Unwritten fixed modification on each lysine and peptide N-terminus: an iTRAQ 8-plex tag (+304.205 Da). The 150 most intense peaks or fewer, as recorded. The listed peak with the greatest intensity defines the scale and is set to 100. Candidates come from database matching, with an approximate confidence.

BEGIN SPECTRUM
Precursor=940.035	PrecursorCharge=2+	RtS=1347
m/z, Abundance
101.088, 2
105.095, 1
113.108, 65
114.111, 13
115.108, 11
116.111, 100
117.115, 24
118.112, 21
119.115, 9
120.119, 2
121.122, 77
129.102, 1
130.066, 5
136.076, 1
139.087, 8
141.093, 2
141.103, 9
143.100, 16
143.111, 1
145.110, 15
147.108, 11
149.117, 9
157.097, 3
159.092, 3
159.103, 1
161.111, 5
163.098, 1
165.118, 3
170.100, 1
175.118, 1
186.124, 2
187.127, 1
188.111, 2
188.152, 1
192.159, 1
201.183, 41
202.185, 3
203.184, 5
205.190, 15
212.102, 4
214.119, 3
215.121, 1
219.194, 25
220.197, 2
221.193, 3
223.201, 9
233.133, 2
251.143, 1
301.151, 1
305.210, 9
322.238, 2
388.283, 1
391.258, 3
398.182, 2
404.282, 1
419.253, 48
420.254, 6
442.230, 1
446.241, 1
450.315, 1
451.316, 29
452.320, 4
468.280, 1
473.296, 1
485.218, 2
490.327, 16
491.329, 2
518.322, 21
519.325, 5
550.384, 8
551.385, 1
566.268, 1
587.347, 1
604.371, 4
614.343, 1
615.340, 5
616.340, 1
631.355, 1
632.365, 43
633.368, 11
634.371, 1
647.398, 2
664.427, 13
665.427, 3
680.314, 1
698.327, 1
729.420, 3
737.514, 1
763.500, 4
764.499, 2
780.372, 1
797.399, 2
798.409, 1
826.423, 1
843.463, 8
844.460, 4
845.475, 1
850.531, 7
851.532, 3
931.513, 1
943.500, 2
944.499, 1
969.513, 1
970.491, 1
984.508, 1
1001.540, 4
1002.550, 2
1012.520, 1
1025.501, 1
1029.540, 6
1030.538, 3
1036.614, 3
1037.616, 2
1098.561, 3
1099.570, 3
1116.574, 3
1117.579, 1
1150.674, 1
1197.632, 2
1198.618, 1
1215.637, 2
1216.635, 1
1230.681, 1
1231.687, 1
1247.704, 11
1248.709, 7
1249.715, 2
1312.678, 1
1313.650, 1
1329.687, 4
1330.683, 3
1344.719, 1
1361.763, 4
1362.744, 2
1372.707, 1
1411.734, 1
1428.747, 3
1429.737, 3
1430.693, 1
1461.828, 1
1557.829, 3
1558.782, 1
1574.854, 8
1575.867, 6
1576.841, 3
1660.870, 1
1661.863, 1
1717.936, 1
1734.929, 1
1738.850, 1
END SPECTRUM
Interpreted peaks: 451.32 y1, 550.38 y2, 664.43 y3, 763.50 y4, 850.53 y5, 1036.61 y6, 1247.70 y8, 1361.76 y9, 419.25 b1, 518.32 b2, 632.37 b3, 729.42 b4, 843.46 b5, 1029.54 b6, 1116.57 b7, 1215.64 b8, 1329.69 b9, 1428.75 b10, 647.40 y3-NH3, 1230.68 y8-NH3, 1344.72 y9-NH3, 615.34 b3-NH3, 826.42 b5-NH3, 1012.52 b6-NH3, 1098.56 b7-H2O, 1197.63 b8-H2O, 1198.62 b8-NH3, 1312.68 b9-NH3, 1411.73 b10-NH3, 391.26 a1, 490.33 a2, 604.37 a3, 1001.54 a6, 931.51 precursor-NH3 2+, 186.12 internal VN-CO, 212.10 internal NP, 214.12 internal VN, 301.15 internal SVN, 398.18 internal PNW, 485.22 internal PNWS, 698.33 internal PNWSVN, 159.09 immonium W, 305.21 intact tag, 113.11 reporter ion, 114.11 reporter ion, 115.11 reporter ion, 116.11 reporter ion, 117.12 reporter ion, 118.11 reporter ion, 119.12 reporter ion, 120.12 reporter ion, 121.12 reporter ion, 187.13 internal VN-CO M+1, 420.25 b1 M+1, 452.32 y1 M+1, 491.33 a2 M+1, 519.33 b2 M+1, 551.39 y2 M+1, 616.34 b3-NH3 M+1, 633.37 b3 M+1, 634.37 b3 M+2, 665.43 y3 M+1, 764.50 y4 M+1, 844.46 b5 M+1, 851.53 y5 M+1, 1002.55 a6 M+1, 1030.54 b6 M+1, 1037.62 y6 M+1, 1099.57 b7-H2O M+1, 1117.58 b7 M+1, 1216.64 b8 M+1, 1231.69 y8-NH3 M+1, 1248.71 y8 M+1, 1249.72 y8 M+2, 1330.68 b9 M+1
Assignment: NVNPNWSVNVK (confidence 0.99)
Modified residues: only the fixed ones
Chemical formula: C70[13C]14H135N23[15N]2O23
Intensity explained: 72%
Bonds covered: 10 of 10
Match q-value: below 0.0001
Observed mass: 1878.055 Da

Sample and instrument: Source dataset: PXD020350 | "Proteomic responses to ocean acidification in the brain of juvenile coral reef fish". Sample source (organism): Acanthochromis polyacanthus. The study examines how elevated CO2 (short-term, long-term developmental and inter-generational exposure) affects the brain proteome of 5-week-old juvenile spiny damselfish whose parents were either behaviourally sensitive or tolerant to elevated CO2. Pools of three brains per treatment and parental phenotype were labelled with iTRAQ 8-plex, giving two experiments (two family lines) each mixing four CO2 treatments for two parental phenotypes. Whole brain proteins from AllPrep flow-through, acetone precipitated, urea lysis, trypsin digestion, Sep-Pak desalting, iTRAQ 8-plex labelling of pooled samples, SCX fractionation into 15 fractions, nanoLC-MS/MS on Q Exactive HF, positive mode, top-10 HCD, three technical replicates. Conditions of this sample: material: whole brain; time: juvenile, 5 weeks old; extract: protein, tryptic peptides, SCX fractionated; mixed channels: control and elevated CO2 (short-term, long-term, inter-generational) for sensitive and tolerant parental phenotypes. Proteolysis was carried out with trypsin. The data come from Q Exactive HF.